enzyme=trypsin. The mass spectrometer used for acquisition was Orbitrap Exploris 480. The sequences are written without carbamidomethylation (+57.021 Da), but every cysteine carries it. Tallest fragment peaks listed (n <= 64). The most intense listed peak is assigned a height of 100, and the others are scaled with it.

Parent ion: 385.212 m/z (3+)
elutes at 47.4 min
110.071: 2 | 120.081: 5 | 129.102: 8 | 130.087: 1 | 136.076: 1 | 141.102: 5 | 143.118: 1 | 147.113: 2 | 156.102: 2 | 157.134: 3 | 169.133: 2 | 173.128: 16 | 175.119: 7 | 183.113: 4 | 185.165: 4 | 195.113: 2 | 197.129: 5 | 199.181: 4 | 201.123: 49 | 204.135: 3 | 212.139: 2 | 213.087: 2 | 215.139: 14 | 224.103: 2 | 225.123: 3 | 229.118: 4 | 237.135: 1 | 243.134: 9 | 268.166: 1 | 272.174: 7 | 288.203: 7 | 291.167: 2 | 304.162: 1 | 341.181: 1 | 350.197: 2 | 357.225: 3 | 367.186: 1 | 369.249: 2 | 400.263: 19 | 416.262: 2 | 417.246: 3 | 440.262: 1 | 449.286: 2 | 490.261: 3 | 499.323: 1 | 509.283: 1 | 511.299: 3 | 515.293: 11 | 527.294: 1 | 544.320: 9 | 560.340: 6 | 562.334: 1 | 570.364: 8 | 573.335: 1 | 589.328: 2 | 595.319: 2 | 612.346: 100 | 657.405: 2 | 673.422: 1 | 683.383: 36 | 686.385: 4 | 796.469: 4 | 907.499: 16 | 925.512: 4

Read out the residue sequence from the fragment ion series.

A neutral mass of 1152.614 Da follows from the precursor at m/z 385.212 with charge 3+.

Take water plus a proton (19.018) as the start and read the y series from the C-terminus:
y1 175.119: +156.101 = R
y2 272.174: +97.055 = P
y3 400.263: +128.089 = K
y4 515.293: +115.030 = D
y5 612.346: +97.053 = P
y6 683.383: +71.037 = A
y7 796.469: +113.086 = L/I
y8 925.512: +129.043 = E
Gap between the last y ion and the whole peptide (MH+): 228.11 = maybe D + L/I, or E + V, or M + P; order not shown

So far the sequence reads <gap 228.11>ELAPDKPR, with masses in place of the unread parts. Leu and Ile weigh the same, so both are written L.

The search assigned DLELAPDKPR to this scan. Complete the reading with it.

228.11 Da is DL, whose residues add up to 228.111.
The peptide's calculated mass is 1152.614 Da.

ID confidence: firm
Annotation:
ion	m/z
y1	175.12
y2	272.17
y3	400.26
y4	515.29
y5	612.35
y6	683.38
y7	796.47
y8	925.51
b2	229.12
b9 2+	490.26
y5-NH3	595.32
y8-H2O	907.50
a2	201.12
internal PD	213.09
internal LE-CO	215.14
internal LE-H2O	225.12
internal LE	243.13
internal PDK	341.18